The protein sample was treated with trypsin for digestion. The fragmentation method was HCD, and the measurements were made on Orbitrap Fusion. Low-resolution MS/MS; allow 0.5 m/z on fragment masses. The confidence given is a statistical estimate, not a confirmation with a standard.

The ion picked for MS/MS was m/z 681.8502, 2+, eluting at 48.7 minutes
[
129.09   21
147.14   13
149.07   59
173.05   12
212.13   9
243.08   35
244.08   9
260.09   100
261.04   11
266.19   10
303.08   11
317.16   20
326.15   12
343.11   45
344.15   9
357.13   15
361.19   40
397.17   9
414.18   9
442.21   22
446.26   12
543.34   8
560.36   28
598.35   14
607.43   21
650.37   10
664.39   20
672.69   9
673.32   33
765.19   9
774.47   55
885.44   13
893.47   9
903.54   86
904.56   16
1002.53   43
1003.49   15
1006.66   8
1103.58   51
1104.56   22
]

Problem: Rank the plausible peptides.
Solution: MQTVETLNEGLK
Estimated confidence: 99%
Other contenders: -

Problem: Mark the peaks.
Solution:
129.09: y1-H2O
147.14: y1
243.08: b2-NH3
260.09: b2
317.16: y3
343.11: b3-H2O
361.19: b3
442.21: b4-H2O
446.26: y4
543.34: y5-NH3 or y10-H2O^2+
560.36: y5
607.43: y11-H2O^2+
672.69: precursor-H2O^2+
774.47: y7
885.44: y8-H2O
903.54: y8
904.56: y8 M+1
1002.53: y9
1003.49: y9 M+1
1103.58: y10
1104.56: y10 M+1

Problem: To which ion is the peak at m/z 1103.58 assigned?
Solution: The signal at m/z 1103.58 corresponds to y10, namely the last 10 residues (TVETLNEGLK), charge 1+.

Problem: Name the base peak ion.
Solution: m/z 260.09 corresponds to b2, i.e. the first 2 residues (MQ), charge 1+.

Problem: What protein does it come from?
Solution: Trigger factor (tig, A0ABU5LRN5, Sphingomonas sanguinis), residues 1 to 12; number of other genes with the same peptide: 1.

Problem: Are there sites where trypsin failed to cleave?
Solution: No.